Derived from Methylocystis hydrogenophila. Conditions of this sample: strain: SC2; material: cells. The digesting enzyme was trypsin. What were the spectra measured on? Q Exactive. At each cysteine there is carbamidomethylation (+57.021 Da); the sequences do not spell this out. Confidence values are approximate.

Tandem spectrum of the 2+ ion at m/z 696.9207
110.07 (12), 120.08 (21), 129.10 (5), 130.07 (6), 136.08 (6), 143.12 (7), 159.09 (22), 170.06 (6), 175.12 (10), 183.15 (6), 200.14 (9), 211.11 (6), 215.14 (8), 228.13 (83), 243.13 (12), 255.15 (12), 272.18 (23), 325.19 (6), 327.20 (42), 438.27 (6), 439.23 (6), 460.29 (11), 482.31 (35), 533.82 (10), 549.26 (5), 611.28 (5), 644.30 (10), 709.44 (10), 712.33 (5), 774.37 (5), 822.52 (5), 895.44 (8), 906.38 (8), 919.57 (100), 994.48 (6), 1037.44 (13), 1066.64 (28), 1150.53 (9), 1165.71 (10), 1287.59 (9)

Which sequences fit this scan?
LNVFPINIPPLR [0.98]

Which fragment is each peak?
919.57 y8+
228.13 b2+
327.20 b3+
482.31 y4+
1066.64 y9+
120.08 Imm-F
460.29 y8++
709.44 y6+
1165.71 y10+
533.82 y9++
175.12 y1+
200.14 a2+
438.27 internal-PINI
325.19 internal-PIN
211.11 b2-NH3+
822.52 y7+